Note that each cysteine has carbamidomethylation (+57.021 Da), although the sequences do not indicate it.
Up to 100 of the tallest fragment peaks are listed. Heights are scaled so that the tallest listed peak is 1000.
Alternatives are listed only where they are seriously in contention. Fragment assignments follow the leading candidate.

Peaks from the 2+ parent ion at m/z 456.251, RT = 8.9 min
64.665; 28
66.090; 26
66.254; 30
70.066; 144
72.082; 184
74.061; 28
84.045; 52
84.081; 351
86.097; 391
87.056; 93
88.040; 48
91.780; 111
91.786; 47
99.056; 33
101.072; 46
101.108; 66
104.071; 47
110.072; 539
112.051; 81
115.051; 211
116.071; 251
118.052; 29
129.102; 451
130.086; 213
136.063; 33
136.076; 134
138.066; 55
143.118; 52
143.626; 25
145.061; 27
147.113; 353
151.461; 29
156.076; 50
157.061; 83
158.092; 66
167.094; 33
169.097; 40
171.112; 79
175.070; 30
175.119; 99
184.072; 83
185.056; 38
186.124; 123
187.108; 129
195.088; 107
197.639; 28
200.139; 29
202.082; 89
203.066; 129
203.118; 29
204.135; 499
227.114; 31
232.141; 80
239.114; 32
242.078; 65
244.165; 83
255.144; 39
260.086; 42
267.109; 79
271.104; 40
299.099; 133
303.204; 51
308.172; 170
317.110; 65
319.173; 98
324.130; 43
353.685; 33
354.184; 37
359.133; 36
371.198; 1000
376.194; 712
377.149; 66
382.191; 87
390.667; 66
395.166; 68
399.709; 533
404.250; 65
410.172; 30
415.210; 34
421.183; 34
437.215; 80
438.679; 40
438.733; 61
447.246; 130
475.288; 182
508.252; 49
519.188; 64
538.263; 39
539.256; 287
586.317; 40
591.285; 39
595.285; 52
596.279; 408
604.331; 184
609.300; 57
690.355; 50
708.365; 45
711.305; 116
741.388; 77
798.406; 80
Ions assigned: 147.11 y1 +K, 204.14 y2 +G, 303.20 y3 +V, 404.25 y4 +T, 475.29 y5 +A, 604.33 y6 +E, 741.39 y7 +H, 371.20 y7++, 798.41 y8 +G, 399.71 y8++, 171.11 b2 +LG, 308.17 b3 +H, 437.22 b4 +E, 508.25 b5 +A, 609.30 b6 +T, 708.37 b7 +V, 129.10 y1-H2O, 130.09 y1-NH3, 186.12 y2-H2O, 187.11 y2-NH3, 586.32 y6-H2O, 591.29 b6-H2O, 690.36 b7-H2O, 143.12 a2, 447.25 prec-H2O++, 167.09 int GH-CO, 195.09 int GH, 239.11 int HE-CO, 267.11 int HE, 324.13 int GHE, 395.17 int GHEA, 72.08 immonium V, 74.06 immonium T, 84.05 immonium E-H2O, 84.08 immonium K-NH3, 86.10 immonium L/I, 101.11 immonium K, 110.07 immonium H
First choice: LGHEATVGK
Estimated confidence: 0.99
Other candidates: nothing close
Modified residues: none
Formula: C39H66N12O13
Intensity explained: 56%
Bond coverage: 8 of 8
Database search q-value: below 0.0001
Protein's organism: Mus musculus
Observed mass: 910.487 Da
Stretches of unproven order: none
Probable second peptide in the scan: GGSDGYGSGR, 2+, precursor 456.69. Ions: 115.05 b2, 175.12 y1, 202.08 b3, 232.14 y2, 317.11 b4, 319.17 y3, 376.19 y4, 539.26 y5, 596.28 y6, 711.31 y7

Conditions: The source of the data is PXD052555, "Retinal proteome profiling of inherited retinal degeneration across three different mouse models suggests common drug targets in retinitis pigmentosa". The sample was taken from Mus musculus. Conditions of this sample: material: retina; genotype: wild type; health: healthy; time: postnatal day 38; setting: dark rearing to postnatal day 28, then cyclic light rearing for 9 days; sex: male. The protease here was trypsin. MS/MS on Q Exactive, fragmentation by HCD.